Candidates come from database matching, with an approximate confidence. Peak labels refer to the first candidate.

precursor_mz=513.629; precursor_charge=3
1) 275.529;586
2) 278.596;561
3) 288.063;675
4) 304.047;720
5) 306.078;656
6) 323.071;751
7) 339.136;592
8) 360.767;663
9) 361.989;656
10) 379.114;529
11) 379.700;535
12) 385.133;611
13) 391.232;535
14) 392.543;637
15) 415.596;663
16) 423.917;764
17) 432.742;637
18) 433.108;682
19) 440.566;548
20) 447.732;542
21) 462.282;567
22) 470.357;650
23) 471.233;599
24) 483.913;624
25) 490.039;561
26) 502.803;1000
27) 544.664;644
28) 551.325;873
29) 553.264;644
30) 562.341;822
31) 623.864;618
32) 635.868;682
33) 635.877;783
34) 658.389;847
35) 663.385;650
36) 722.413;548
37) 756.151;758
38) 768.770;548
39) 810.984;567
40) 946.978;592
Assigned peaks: y_3 at 391.232 | y_6 at 658.389 | y_9++ at 502.803 | y_10++ at 551.325 | y_12+++ at 423.917 | b_7 at 663.385
First choice: APTPAPKFAPVAPKF
Estimated confidence: 90%
Chemical formula: C76H115N17O17 | Theoretical neutral mass: 1537.8657 Da | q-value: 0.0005 | From protein: Zyxin (Zyx, Q62523) | Position in protein: 250-264 | Observed mass: 1537.865 Da

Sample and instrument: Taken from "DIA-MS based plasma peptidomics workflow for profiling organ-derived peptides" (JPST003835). Material from Mus musculus was analysed. Sample details: material: kidney; extract: endogenous peptide extract. Measurement was carried out with no protease digestion. Instrument | timsTOF HT.